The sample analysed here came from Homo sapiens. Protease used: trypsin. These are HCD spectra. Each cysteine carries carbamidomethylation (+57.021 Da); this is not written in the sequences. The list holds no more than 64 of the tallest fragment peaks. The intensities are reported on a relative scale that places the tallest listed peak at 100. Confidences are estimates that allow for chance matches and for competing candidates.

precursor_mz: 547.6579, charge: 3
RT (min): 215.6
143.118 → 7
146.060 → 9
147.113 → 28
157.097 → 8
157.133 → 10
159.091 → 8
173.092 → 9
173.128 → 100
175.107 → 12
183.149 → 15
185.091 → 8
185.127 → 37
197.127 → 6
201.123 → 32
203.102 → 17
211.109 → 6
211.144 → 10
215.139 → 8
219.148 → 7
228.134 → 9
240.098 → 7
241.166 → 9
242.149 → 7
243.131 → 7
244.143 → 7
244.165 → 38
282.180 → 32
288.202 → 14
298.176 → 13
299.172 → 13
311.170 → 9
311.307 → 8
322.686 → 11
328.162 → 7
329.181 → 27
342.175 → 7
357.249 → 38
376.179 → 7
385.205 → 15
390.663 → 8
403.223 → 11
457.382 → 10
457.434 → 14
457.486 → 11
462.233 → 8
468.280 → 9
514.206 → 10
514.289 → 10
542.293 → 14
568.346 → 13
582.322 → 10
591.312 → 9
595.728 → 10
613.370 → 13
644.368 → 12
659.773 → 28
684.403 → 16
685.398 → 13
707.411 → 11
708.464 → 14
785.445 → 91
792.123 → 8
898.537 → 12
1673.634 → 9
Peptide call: TTLSIQVLTAQQLPK (0.99)
Modifications: none; Mass error: +0.6 ppm; Backbone bonds with an ion: 10 of 14; Order not shown by the fragments: L3-S4, I5-Q6
Labelled peaks:
143.118 → 7 (none)
146.060 → 9 (none)
147.113 → 28 (y1)
157.097 → 8 (none)
157.133 → 10 (none)
159.091 → 8 (none)
173.092 → 9 (none)
173.128 → 100 (none)
175.107 → 12 (a2)
183.149 → 15 (none)
185.091 → 8 (b2-H2O)
185.127 → 37 (none)
197.127 → 6 (none)
201.123 → 32 (none)
203.102 → 17 (b2)
211.109 → 6 (none)
211.144 → 10 (none)
215.139 → 8 (none)
219.148 → 7 (none)
228.134 → 9 (none)
240.098 → 7 (none)
241.166 → 9 (none)
242.149 → 7 (none)
243.131 → 7 (none)
244.143 → 7 (none)
244.165 → 38 (y2)
282.180 → 32 (none)
288.202 → 14 (none)
298.176 → 13 (b3-H2O)
299.172 → 13 (none)
311.170 → 9 (internal-SIQ-H2O)
311.307 → 8 (none)
322.686 → 11 (none)
328.162 → 7 (internal-AQQ)
329.181 → 27 (internal-SIQ)
342.175 → 7 (none)
357.249 → 38 (y3)
376.179 → 7 (none)
385.205 → 15 (b4-H2O)
390.663 → 8 (none)
403.223 → 11 (b4)
457.382 → 10 (none)
457.434 → 14 (none)
457.486 → 11 (none)
462.233 → 8 (none)
468.280 → 9 (y4-NH3)
514.206 → 10 (none)
514.289 → 10 (none)
542.293 → 14 (none)
568.346 → 13 (none)
582.322 → 10 (none)
591.312 → 9 (none)
595.728 → 10 (none)
613.370 → 13 (y5)
644.368 → 12 (b6)
659.773 → 28 (none)
684.403 → 16 (y6)
685.398 → 13 (none)
707.411 → 11 (none)
708.464 → 14 (none)
785.445 → 91 (y7)
792.123 → 8 (none)
898.537 → 12 (y8)
1673.634 → 9 (none)